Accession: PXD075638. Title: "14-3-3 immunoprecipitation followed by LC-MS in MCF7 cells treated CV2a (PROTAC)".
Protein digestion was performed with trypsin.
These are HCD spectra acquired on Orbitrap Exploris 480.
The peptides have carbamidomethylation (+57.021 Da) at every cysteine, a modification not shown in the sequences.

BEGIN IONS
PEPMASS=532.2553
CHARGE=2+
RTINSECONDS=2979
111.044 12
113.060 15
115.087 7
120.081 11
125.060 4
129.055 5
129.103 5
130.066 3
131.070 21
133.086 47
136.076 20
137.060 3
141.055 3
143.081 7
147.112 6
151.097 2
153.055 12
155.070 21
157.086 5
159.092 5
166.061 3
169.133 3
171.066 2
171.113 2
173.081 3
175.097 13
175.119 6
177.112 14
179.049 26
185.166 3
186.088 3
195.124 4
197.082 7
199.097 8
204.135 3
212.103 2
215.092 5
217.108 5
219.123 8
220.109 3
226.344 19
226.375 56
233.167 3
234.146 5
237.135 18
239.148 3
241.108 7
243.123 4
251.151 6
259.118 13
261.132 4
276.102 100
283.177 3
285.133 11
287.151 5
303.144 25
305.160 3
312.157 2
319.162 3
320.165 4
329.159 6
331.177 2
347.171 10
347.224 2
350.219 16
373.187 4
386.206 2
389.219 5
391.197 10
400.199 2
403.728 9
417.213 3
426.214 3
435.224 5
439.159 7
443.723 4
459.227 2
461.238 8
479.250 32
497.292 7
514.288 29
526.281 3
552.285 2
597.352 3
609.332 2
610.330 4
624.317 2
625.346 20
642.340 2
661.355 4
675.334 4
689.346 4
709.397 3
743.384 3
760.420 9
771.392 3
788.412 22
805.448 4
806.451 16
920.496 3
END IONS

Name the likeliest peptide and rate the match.
VHLFQYPC
P(correct): 98%
Other possibilities: none

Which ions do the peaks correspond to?
F immonium at 120.081, Y immonium at 136.076, y1+ at 179.049, b2-H2O+ at 219.123, b2+ at 237.135, y2+ at 276.102, b3+ at 350.219, internal LFQ at 389.219, b4+ at 497.292, internal HLFQ at 526.281, internal LFQY at 552.285, a5+ at 597.352, b5+ at 625.346, a6+ at 760.420, b6-NH3+ at 771.392, b6+ at 788.412

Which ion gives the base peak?
For m/z 276.102, the assignment is y2+: the last 2 residues (PC), charge 1+.